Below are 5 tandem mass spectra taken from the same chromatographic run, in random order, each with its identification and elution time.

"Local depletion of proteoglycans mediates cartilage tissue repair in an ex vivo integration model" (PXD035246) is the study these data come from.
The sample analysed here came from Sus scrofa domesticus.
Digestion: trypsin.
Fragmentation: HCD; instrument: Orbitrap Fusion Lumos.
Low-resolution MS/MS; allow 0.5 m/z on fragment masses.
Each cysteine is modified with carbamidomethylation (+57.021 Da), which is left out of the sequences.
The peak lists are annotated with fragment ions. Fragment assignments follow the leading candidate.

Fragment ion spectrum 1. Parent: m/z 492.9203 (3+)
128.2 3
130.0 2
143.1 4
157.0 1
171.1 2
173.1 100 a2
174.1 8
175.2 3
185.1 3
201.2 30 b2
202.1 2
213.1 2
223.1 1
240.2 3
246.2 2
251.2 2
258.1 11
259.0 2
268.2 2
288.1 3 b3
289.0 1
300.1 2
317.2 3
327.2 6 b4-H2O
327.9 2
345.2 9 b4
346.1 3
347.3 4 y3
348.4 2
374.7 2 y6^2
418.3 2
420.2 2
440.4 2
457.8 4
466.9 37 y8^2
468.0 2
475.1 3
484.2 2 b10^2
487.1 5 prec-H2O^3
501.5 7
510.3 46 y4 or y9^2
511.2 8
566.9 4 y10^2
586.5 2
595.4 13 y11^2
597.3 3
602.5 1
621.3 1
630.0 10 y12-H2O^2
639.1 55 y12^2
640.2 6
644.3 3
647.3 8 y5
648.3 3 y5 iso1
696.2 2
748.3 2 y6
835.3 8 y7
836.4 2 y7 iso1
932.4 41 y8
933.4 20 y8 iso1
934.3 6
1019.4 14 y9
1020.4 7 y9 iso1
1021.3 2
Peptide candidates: {"SLSGLSPSTHYTAR": 0.99}
tR = 31.2 min

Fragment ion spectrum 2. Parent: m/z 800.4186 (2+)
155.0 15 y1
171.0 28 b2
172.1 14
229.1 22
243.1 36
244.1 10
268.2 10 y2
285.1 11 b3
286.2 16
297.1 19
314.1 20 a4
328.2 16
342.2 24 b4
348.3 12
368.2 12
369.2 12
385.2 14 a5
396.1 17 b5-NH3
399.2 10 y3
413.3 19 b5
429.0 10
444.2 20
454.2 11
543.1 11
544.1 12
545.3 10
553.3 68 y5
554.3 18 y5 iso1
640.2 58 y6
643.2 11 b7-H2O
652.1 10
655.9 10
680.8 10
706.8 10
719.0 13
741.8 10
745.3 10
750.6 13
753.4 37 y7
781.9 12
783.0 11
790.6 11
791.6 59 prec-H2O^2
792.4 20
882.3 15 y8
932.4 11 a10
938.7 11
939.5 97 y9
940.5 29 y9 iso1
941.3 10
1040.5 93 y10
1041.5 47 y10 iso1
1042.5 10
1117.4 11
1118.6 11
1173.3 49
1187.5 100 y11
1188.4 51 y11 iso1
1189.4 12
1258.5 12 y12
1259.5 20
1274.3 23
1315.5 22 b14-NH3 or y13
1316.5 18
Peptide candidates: {"VANGAFTGEISPGMIK[+8.0142]": 0.99}
tR = 46.6 min

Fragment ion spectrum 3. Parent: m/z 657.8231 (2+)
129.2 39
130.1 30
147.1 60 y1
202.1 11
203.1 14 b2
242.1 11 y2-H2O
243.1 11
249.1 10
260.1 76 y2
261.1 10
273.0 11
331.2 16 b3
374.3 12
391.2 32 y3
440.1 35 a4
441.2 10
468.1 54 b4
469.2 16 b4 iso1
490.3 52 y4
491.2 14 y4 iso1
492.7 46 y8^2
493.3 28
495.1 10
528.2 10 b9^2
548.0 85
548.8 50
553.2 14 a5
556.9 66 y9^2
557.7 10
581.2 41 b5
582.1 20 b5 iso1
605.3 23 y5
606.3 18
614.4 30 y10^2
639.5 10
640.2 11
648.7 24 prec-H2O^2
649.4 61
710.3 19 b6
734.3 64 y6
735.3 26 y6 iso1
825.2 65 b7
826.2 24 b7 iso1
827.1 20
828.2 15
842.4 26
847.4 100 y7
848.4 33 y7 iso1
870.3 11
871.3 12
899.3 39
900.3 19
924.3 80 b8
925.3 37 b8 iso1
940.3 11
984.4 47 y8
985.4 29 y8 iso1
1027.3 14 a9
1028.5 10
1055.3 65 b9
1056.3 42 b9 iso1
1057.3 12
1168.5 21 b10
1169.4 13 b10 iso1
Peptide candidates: {"SDQHIEDVMLK": 0.99}
tR = 40.8 min

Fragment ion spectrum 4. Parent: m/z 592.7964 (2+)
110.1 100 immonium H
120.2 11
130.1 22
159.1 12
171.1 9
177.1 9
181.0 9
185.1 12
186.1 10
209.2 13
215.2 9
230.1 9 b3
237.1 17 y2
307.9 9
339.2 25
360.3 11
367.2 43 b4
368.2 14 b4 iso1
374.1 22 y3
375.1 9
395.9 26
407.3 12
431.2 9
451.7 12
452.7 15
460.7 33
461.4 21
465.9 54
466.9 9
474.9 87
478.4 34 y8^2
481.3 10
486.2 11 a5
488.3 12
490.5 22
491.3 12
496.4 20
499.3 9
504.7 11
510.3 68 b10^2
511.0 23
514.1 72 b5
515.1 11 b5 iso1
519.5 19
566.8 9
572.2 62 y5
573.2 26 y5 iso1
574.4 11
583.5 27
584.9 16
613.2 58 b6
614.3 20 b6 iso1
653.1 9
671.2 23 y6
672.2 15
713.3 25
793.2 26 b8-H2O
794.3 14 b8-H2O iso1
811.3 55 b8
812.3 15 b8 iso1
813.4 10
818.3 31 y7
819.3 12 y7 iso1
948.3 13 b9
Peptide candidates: {"SAAHFVPTHAF": 0.99}
tR = 34.9 min

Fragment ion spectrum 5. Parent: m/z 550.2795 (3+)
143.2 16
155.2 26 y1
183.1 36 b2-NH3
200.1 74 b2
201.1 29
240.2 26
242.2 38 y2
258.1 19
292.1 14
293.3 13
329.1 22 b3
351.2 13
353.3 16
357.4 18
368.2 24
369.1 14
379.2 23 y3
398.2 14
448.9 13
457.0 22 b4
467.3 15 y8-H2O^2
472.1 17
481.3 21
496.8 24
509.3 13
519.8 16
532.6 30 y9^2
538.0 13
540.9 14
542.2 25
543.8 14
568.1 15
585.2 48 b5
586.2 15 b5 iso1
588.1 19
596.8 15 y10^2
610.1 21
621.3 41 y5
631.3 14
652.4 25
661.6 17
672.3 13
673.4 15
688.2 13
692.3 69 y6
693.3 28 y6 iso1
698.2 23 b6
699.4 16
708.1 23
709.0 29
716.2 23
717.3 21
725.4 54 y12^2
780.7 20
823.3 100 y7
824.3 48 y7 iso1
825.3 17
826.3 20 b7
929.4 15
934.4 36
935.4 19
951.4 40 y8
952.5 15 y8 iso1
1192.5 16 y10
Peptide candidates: {"AQEQQLQMAELHSK[+8.0142]": 0.99}
tR = 30.8 min